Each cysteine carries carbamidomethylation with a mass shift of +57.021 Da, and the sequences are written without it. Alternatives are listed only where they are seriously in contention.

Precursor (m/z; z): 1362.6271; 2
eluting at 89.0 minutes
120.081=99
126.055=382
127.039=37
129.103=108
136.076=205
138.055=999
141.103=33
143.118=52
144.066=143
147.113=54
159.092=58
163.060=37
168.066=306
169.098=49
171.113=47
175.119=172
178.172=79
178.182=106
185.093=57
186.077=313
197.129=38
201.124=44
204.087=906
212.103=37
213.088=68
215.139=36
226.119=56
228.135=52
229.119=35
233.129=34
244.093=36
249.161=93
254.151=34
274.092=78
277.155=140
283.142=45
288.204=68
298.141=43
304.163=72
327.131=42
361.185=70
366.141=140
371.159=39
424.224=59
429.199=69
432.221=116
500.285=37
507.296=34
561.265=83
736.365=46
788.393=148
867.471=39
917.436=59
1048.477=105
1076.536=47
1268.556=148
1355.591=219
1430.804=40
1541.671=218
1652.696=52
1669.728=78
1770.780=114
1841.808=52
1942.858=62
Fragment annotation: 175.119 [y1 +R]; 304.163 [y2 +E]; 361.185 [y3 +G]; 432.221 [y4 +A]; 561.265 [y5 +E]; 788.393 [y8 +GAV]; 917.436 [y9 +E]; 1048.477 [y10 +M]; 1268.556 [y12 +GY]; 1355.591 [y13 +S]; 1541.671 [y14 +W]; 1669.728 [y15 +Q]; 1770.780 [y16 +T]; 1841.808 [y17 +A]; 1942.858 [y18 +T]; 277.155 [b2 +IY]; 424.224 [b3 +F]; 1652.696 [y15-NH3]; 249.161 [a2]; 228.135 [internal GAV]; 120.081 [Imm-F]; 136.076 [Imm-Y]; 159.092 [Imm-W]
Candidates:
#1 IYFAGTETATQWSGYMEGAVEAGER	0.99
Mods: none
Chemical formula: C120H174N30O41S
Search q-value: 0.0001
Observed mass: 2723.240 Da

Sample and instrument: Sample conditions: organism: Mus musculus; material: brain; treatment: untreated; extract: MAX glycopeptide enrichment. Digested with trypsin. The fragmentation method was HCD, and the measurements were made on Orbitrap Fusion Lumos.